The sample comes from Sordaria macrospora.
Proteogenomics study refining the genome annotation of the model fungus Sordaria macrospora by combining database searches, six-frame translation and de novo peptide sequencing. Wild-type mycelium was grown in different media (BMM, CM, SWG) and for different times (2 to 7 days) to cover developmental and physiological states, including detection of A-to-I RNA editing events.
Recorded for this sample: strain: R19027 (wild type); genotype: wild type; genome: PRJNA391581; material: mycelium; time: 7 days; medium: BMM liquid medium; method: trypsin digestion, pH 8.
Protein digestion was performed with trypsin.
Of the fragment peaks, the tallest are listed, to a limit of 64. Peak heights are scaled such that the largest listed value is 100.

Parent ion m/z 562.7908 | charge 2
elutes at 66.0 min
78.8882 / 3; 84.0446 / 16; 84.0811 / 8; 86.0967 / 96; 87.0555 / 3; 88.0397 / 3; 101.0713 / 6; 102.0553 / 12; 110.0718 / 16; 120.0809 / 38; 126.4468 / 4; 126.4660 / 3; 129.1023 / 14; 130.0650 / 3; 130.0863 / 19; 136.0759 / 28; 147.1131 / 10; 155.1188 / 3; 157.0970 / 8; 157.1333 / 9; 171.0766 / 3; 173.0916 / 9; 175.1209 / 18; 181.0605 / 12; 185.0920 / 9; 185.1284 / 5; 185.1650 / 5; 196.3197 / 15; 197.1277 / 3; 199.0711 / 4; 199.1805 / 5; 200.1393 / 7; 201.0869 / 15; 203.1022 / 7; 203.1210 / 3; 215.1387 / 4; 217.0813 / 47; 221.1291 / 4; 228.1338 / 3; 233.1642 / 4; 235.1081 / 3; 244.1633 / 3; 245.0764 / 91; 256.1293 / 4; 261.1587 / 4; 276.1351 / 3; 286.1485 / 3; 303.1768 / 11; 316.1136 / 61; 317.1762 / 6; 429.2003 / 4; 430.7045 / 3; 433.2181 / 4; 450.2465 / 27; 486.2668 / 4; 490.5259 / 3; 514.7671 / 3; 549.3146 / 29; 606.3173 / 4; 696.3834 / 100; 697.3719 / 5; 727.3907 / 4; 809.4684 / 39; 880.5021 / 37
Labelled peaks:
84.0446  Imm-E-H2O
86.0967  Imm-L/I
88.0397  a1
101.0713  Imm-Q
102.0553  Imm-E
120.0809  Imm-F
157.1333  internal AL-CO
173.0916  internal EA-CO
175.1209  y1
185.1284  internal AL
201.0869  internal EA
217.0813  a2
233.1642  internal LF-CO
245.0764  b2
261.1587  internal LF
276.1351  internal FQ
286.1485  y2-NH3
303.1768  y2
316.1136  b3
429.2003  b4
433.2181  y3-NH3
450.2465  y3
549.3146  y4
696.3834  y5
809.4684  y6
880.5021  y7
Proposed sequence: DEALFVFQR (confidence 0.99)
Chemical formula: C52H77N13O15
Mass error: +0.7 ppm
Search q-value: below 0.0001
Source protein: Uncharacterized protein (SMACR_04309, A0A8S8ZXX7)
Protein positions: 195-203
Organism: Sordaria macrospora
Order not fixed by the main ion series: D1-E2